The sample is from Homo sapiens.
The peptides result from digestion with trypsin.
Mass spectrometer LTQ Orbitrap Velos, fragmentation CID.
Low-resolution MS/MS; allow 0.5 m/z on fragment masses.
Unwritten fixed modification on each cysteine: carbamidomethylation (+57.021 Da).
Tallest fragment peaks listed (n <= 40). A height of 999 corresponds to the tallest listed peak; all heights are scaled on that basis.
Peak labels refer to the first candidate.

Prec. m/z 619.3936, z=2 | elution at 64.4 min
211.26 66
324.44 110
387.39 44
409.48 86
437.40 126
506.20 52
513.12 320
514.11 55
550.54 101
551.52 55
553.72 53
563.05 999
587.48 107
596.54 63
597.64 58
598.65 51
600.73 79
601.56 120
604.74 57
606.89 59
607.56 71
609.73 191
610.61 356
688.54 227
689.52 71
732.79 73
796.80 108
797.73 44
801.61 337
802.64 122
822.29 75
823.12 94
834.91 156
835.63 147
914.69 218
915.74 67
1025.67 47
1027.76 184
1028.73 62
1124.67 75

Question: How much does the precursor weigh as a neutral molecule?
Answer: Take the m/z, subtract 1.00728, multiply what remains by 2, and you get 1236.773 Da.

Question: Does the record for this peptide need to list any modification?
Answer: Yes. To be listed: a heavy SILAC label on K11.

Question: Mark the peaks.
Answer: 563.05 [y10++], 610.61 [prec-H2O++], 801.61 [y7], 688.54 [y6], 914.69 [y8], 1027.76 [y9], 437.40 [b4], 802.64 [y7 iso1], 324.44 [b3], 587.48 [y5], 550.54 [b5], 409.48 [a4], 1124.67 [y10], 689.52 [y6 iso1], 915.74 [y8 iso1], 211.26 [b2], 1028.73 [y9 iso1], 387.39 [y3]

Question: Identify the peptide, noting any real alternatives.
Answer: IPLLLTSLSFK(+6)
Conf.: very strong
Other contenders: none

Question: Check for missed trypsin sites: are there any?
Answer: It has none.

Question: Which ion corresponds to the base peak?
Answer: m/z 563.05 is y10++: the last 10 residues (PLLLTSLSFK), charge 2+.